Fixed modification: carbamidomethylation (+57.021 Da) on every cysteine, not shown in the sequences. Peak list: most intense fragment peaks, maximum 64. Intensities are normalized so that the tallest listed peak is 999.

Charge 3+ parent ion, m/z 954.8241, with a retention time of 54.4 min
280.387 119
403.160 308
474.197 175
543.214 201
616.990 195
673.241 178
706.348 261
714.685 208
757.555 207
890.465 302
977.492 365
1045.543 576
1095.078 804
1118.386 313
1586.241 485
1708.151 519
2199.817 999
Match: [Gln->pyro-Glu]-QQYASIVASVNRLETEISALSDSELR (90%)
Mods: cyclisation to pyroglutamate on the N-terminus
Precursor mass error: +3.4 ppm
Intensity explained: 48%
Order not fixed by the main ion series: Q1-Y3, S5-I6, A8-I17, A19-L20, S21-R26
Identified fragments: y6 = 706.348; y8 = 890.465; y9 = 977.492; y19++ = 1045.543; y20++ = 1095.078; b3 = 403.160; b4 = 474.197; b5-H2O = 543.214

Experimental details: The sample analysed here came from Arabidopsis thaliana. Recorded for this sample: material: rosette leaf, StrepTactin affinity eluate. Digestion of the proteins employed trypsin. Source instrument: Q Exactive.